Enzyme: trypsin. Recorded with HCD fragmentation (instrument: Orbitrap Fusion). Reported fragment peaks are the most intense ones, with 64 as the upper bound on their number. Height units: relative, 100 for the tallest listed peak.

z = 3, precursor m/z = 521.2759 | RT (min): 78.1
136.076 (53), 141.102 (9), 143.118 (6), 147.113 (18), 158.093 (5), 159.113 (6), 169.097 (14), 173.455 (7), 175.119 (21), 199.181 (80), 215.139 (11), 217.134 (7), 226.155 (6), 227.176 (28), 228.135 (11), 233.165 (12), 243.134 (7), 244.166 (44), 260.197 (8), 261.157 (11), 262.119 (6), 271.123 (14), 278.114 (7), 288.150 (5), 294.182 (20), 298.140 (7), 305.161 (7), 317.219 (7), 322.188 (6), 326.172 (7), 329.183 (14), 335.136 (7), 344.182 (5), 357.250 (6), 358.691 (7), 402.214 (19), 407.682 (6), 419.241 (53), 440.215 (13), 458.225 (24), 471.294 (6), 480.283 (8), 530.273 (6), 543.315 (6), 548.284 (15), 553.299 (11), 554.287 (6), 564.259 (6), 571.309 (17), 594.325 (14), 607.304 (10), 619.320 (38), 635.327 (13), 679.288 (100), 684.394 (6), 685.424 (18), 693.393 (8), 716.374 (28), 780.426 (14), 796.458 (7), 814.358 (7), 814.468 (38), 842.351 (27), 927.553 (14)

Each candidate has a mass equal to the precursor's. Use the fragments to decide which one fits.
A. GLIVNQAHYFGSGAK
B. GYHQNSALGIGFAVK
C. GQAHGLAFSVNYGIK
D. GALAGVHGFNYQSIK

Option C: GQAHGLAFSVNYGIK. Number of matched b and y ions: 1 for A, 4 for B, 9 for C and 2 for D.

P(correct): 99%
Annotated peaks: {"y1": 147.113, "y2": 260.197, "y3": 317.219, "y3^2": 159.113, "y4": 480.283, "y5": 594.325, "y6": 693.393, "y7": 780.426, "b7": 635.327, "a2": 158.093, "Imm-Y": 136.076}
Looks chimeric with: ILETLNIPK (2+), giving b2 227.176, y2 244.166, y3 357.250, y4 471.294, b6 684.394, y6 685.424, y7 814.468, y8 927.553